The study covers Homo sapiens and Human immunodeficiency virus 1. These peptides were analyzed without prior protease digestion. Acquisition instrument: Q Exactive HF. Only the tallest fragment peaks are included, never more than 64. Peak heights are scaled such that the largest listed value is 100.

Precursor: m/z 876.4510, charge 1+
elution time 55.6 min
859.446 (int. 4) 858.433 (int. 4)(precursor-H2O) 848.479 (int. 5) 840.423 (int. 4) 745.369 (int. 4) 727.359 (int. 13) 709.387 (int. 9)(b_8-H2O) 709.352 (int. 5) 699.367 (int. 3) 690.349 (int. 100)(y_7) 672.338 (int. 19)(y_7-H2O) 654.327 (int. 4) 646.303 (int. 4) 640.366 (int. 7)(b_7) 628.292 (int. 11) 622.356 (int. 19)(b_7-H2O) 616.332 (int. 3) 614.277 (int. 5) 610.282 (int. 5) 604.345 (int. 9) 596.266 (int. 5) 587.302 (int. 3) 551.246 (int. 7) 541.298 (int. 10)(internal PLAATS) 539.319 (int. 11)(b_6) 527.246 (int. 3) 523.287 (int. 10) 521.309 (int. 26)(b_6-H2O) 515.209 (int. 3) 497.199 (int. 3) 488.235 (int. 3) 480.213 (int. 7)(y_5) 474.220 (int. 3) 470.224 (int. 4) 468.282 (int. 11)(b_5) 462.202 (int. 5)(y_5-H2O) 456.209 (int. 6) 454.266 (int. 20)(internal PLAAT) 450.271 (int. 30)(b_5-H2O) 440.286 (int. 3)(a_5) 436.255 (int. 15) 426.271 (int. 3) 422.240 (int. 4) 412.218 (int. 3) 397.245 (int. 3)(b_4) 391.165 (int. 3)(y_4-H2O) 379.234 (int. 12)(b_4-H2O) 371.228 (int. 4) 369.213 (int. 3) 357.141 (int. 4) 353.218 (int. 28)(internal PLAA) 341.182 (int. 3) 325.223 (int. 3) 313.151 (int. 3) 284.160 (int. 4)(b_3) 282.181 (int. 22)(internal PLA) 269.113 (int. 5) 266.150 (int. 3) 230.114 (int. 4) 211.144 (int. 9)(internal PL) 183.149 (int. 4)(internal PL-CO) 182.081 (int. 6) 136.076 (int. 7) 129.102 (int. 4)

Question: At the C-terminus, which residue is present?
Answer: Methionine, M.

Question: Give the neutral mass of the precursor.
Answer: 875.444 Da, found by subtracting 1.00728 from the m/z and multiplying the difference by 1.

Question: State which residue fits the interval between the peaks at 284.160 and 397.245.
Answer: Taking the difference yields 113.085, in agreement with leucine or isoleucine (L/I), residue mass 113.084.

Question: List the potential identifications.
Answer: SVPLAATSM
P(correct): 0.99

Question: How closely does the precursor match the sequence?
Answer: The theoretical value, m/z 876.4495, yields a relative error of +1.7 ppm.

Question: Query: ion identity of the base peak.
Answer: m/z 690.349 = y_7; the last 7 residues (PLAATSM), charge 1+.

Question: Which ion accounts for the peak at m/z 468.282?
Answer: m/z 468.282 is due to b_5, that is, the first 5 residues (SVPLA), charge 1+.